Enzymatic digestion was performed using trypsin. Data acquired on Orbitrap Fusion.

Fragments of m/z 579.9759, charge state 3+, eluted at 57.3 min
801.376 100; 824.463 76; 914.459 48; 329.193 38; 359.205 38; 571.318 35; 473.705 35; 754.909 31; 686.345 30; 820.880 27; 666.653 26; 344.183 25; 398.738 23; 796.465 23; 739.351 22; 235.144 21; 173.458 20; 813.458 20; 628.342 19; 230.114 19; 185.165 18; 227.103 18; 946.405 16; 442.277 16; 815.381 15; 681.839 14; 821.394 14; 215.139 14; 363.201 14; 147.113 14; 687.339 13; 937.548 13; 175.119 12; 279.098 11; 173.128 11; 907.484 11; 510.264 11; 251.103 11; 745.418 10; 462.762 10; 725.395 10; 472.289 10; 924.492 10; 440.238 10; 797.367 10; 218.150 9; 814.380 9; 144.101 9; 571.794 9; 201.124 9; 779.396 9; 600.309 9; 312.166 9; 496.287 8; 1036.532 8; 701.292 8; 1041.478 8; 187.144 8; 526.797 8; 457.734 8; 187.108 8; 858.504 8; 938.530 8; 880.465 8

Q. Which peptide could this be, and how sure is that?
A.
1. TQLREPVLN(+0.98)DELPGR	secure, 98%

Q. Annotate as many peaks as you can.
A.
m/z 175.119: y1
m/z 329.193: y3
m/z 442.277: y4
m/z 571.318: y5
m/z 686.345: y6
m/z 801.376: y7
m/z 914.459: y8
m/z 457.734: y8^2+
m/z 754.909: y13^2+
m/z 230.114: b2
m/z 628.342: b5
m/z 725.395: b6
m/z 363.201: b6^2+
m/z 824.463: b7
m/z 937.548: b8
m/z 312.166: y3-NH3
m/z 796.465: a7
m/z 227.103: int. EP
m/z 496.287: int. LREP
m/z 687.339: y6 M+1

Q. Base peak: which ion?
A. The ion observed at m/z 801.376 is y7. It represents the last 7 residues (NDELPGR), charge 1+.

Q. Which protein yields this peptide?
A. Flavin-containing monooxygenase 1 (Fmo1, P50285), residues 277 to 291.

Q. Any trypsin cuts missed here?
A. The enzyme failed to cut after R4, giving a count of 1.